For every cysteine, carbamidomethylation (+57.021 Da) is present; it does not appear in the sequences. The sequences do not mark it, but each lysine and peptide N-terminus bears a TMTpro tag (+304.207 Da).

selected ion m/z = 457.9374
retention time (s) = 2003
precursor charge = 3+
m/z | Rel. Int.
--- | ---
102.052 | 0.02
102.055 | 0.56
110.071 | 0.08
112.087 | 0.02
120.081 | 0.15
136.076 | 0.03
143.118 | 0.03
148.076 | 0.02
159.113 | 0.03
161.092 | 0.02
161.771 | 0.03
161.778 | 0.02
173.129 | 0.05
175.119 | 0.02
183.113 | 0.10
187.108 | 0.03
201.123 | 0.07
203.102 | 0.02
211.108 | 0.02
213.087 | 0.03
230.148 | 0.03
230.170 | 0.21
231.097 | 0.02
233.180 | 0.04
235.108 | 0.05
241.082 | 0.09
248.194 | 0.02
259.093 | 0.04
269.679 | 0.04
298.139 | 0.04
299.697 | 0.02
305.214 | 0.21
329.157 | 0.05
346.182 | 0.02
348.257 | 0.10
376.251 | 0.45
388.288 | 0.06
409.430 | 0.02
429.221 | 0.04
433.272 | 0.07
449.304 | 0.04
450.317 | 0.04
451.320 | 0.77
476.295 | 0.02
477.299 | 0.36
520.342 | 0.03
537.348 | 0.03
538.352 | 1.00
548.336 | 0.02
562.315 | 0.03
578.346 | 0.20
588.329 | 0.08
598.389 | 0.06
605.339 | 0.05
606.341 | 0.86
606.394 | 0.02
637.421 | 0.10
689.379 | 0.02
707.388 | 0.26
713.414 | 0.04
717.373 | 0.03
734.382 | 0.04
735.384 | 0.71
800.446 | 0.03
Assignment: ATEEVSK [95%]
Mods: only the fixed ones | Molecular formula: C47[13C]14H104N10[15N]4O20 | Calculated monoisotopic mass: 1370.7902 Da | Share of listed intensity explained: 77% | Backbone bonds with an ion: 6 of 6 | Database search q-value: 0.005 | Protein match: Calcium-binding protein 39 (CAB39, Q9Y376) | Protein positions: 39-45 | Observed mass: 1370.790 Da
Fragment ions: 102.055 immonium E, 159.113 internal-VS-CO, 187.108 internal-VS, 203.102 internal-TE-CO, 213.087 internal-TE-H2O, 231.097 internal-TE, 241.082 internal-EE-H2O, 259.093 internal-EE, 269.679 y2++, 305.214 whole tag, 348.257 a1, 376.251 b1, 449.304 a2, 451.320 y1, 477.299 b2, 520.342 y2-H2O, 538.352 y2, 578.346 a3, 588.329 b3-H2O, 606.341 b3, 637.421 y3, 707.388 a4, 717.373 b4-H2O, 735.384 b4

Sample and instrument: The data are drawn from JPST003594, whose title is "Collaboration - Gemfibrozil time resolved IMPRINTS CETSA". The sample comes from Homo sapiens. The sample: strain: PC3; fraction: 5. enzyme=trypsin. Recorded with HCD fragmentation (instrument: Q Exactive).